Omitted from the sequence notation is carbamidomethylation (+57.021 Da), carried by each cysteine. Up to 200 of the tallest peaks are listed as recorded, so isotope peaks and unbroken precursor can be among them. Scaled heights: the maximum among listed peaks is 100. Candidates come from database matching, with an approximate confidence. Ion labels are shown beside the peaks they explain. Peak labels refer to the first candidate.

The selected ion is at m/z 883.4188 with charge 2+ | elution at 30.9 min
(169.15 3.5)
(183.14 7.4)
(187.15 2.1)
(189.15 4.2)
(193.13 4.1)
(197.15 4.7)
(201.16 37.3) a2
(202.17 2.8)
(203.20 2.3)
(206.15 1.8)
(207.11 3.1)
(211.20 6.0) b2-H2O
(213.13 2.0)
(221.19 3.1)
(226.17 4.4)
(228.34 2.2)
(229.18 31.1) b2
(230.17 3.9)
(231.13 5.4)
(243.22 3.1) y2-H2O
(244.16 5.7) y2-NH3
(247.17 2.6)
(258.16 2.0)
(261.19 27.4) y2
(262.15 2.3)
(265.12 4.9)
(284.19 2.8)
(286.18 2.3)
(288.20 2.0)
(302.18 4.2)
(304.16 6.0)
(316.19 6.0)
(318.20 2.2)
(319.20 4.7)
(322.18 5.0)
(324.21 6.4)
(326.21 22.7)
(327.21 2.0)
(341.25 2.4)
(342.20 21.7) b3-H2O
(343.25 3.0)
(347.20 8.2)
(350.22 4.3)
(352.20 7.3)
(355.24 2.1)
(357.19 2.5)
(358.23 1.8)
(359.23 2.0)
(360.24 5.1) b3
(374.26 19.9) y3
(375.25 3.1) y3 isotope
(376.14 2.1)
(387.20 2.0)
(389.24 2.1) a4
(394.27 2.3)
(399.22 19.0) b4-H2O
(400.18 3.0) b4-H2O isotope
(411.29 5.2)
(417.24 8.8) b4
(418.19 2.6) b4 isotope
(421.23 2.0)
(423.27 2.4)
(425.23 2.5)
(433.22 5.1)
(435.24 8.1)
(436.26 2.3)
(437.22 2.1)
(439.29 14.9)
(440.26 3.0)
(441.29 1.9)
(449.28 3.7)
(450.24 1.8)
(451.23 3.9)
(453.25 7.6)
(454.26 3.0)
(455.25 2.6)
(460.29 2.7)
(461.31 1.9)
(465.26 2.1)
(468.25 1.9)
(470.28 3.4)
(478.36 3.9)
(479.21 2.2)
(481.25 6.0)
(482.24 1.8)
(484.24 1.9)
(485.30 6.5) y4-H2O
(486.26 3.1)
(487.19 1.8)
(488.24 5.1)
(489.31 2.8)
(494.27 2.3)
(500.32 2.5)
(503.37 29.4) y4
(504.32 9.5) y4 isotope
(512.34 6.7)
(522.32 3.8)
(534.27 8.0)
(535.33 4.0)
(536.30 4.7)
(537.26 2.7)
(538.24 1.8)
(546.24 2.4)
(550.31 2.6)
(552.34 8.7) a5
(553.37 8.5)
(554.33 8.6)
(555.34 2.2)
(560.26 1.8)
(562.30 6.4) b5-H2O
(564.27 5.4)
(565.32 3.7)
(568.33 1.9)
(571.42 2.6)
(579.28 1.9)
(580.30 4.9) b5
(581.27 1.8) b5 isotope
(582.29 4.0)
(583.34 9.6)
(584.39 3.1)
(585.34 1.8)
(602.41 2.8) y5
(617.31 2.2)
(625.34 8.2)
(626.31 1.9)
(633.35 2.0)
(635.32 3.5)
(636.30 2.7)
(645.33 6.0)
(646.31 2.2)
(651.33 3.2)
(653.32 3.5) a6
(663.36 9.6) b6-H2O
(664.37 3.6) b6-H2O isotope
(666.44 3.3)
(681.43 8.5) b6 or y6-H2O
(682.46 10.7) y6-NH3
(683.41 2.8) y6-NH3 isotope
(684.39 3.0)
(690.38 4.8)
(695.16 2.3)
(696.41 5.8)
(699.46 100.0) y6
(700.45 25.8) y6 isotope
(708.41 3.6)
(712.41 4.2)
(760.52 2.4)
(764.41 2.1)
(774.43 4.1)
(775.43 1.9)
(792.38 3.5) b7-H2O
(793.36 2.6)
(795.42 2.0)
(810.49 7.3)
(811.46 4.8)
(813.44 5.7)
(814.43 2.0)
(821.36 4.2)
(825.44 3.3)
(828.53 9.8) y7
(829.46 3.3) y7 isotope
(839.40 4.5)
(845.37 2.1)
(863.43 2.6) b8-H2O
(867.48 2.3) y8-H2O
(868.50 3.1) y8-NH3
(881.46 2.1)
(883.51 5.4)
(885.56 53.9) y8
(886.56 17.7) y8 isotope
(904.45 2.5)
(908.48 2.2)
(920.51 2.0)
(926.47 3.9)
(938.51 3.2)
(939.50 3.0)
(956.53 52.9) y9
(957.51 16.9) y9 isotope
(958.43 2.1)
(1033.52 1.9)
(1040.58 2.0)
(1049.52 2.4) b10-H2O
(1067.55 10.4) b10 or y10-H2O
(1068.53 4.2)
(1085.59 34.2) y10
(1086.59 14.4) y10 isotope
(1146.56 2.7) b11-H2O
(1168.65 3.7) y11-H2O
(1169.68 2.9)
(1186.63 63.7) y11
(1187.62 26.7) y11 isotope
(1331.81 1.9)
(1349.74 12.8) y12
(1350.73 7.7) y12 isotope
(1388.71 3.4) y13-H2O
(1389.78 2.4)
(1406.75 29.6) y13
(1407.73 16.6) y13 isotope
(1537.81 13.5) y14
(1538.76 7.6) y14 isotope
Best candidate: EVMGYTEAGEPVEINK
Certainty: confident
Formula: C76H120N18O28S; Calculated monoisotopic mass: 1764.8240 Da; Intensity explained: 61%; Cleavages seen: 13 of 15; Neutral mass: 1764.823 Da

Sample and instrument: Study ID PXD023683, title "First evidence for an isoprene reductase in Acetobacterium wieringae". Experimental condition: organism: enrichment culture (Acetobacterium wieringae and Comamonas sp.); material: cells; medium: H2/bicarbonate minimal medium; treatment: isoprene; time: 10 days. Digestion enzyme: trypsin. MS instrument: Orbitrap Fusion Lumos | fragmentation: HCD. MS2 resolution: low (0.5 m/z tolerance).